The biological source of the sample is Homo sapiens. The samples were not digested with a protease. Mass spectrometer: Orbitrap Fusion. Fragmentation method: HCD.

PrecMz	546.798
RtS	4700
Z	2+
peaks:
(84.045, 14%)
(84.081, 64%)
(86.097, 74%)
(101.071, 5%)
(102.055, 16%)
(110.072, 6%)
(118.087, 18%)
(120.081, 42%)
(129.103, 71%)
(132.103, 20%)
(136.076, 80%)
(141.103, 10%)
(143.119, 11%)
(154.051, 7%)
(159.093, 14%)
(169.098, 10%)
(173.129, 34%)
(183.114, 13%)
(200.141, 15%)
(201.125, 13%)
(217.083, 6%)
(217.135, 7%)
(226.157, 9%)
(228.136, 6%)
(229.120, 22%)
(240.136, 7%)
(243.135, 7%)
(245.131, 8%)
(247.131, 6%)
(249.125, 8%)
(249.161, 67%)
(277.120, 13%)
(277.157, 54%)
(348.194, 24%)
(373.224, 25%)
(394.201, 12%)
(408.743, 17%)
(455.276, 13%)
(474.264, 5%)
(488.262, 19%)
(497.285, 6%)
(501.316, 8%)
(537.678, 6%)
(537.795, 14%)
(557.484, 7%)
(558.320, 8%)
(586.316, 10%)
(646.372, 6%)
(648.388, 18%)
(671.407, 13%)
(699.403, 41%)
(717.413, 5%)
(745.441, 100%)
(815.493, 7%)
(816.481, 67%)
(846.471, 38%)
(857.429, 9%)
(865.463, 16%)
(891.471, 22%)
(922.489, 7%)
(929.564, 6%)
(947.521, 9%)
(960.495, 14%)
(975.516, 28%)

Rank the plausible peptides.
GLQRMIFEV (firm, 99%)

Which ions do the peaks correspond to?
84.045 Imm-E-H2O
86.097 Imm-L/I
101.071 Imm-Q
102.055 Imm-E
118.087 y1+
120.081 Imm-F
143.119 a2+
229.120 y2-H2O+
247.131 y2+
394.201 y3+
455.276 b4+
488.262 b8++
537.795 precursor-H2O++
558.320 a5+
586.316 b5+
671.407 a6+
699.403 b6+
846.471 b7+
922.489 y7+
947.521 a8+
975.516 b8+
Apparently also in the isolation window: YLAPFLRNV, 2+, precursor 546.81. Ions: b2+ 277.157, b3+ 348.194, y4+ 501.316, y5+ 648.388, y6+ 745.441, y7+ 816.481, y8+ 929.564